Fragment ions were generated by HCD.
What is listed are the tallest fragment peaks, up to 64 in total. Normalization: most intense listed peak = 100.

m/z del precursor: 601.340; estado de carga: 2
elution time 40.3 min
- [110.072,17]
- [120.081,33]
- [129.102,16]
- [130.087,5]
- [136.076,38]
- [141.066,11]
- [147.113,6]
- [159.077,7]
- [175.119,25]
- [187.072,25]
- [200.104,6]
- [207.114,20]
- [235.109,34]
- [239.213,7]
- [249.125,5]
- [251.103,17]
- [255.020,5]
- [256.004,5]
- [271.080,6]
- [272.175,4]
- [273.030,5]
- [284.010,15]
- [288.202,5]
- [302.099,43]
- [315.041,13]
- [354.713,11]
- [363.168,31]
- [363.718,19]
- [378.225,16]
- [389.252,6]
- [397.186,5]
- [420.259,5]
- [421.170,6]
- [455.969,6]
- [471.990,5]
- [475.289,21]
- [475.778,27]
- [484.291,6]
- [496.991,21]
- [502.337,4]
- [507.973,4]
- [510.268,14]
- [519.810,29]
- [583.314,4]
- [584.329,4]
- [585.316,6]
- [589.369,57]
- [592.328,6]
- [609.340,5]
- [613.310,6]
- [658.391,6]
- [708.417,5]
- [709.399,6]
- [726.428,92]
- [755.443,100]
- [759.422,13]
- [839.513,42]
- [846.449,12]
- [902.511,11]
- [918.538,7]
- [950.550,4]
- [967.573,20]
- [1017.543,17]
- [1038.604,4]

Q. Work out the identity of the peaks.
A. 175.119 is y1 | 288.202 is y2 | 389.252 is y3 | 502.337 is y4 | 589.369 is y5 | 726.428 is y6 | 363.718 is y6^2+ | 839.513 is y7 | 420.259 is y7^2+ | 967.573 is y8 | 484.291 is y8^2+ | 1038.604 is y9 | 519.810 is y9^2+ | 235.109 is b2 | 363.168 is b3 | 613.310 is b5 | 708.417 is y6-18 | 709.399 is y6-17 | 354.713 is y6-18^2+ | 950.550 is y8-17 | 475.289 is y8-18^2+ | 475.778 is y8-17^2+ | 207.114 is a2 | 585.316 is a5 | 200.104 is AQ internal | 110.072 is H immonium | 136.076 is Y immonium

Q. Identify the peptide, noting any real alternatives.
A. YAQLHSLTLR (0.99)

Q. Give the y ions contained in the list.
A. y1, y2, y3, y4, y5, y6, y7, y8 and y9.